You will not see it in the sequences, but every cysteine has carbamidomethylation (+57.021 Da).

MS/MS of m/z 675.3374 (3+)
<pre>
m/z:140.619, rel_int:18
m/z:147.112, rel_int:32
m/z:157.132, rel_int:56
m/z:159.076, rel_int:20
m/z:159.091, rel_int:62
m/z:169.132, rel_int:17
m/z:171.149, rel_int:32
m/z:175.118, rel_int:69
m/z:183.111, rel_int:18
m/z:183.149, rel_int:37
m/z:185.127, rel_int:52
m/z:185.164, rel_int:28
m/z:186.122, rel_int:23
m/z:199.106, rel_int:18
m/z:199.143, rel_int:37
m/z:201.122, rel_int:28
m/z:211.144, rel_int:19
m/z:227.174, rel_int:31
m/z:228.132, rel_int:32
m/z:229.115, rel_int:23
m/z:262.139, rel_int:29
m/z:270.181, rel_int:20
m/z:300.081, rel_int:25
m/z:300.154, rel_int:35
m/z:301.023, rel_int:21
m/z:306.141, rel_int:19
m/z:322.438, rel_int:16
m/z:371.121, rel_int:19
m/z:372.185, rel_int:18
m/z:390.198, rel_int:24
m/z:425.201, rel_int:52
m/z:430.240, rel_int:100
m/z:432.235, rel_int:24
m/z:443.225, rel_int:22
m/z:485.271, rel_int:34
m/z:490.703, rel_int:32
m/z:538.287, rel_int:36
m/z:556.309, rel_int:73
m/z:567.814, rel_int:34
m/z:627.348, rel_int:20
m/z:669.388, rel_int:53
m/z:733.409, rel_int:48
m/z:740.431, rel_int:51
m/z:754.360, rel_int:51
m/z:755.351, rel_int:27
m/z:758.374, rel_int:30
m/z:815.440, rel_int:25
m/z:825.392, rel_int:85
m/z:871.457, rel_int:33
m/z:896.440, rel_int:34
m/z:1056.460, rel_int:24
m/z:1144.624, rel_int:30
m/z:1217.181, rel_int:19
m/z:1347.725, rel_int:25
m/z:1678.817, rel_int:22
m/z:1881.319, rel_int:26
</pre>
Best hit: AGKDIALALDCAASELYDK
Probability correct: 0.99
PTMs: only the fixed ones; Elemental formula: C87H142N22O31S; Bond coverage: 13 of 18; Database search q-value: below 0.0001; Species: Nitrospira moscoviensis; Precursor neutral mass: 2022.990 Da; Order not fixed by the main ion series: A1-D4, L9-D10, S14-E15
Peak identities: y7 = 825.392; b6 = 556.309; b7 = 669.388; y3 = 425.201; b8 = 740.431; y6 = 754.360; y4 = 538.287; internal DIA = 300.154; y8 = 896.440; b5 = 485.271; y1 = 147.112; y2 = 262.139; y9 = 1056.460; b4 = 372.185

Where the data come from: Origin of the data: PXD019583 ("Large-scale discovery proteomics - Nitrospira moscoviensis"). Sampled organism(s): Nitrospira moscoviensis. Soluble proteins: bead/sonication lysis, TCA precipitation, urea, DTT/IAM, trypsin, high pH RP fractionation (8 fractions). Membranes: French press, ultracentrifugation, DDM solubilisation, LysC/trypsin/chymotrypsin digests, Oasis HLB. Nano-LC DDA on Q Exactive Plus, duplicate injections. Experimental condition: run type: fraction series; strain: M-1; genome: NZ_CP011801.1; material: cells; medium: NOB mineral salts medium with nitrite; setting: membrane bioreactor, steady state; extract: soluble protein fraction, high pH reversed-phase fractionated; fraction: high pH fraction 8. The proteins had been digested by trypsin.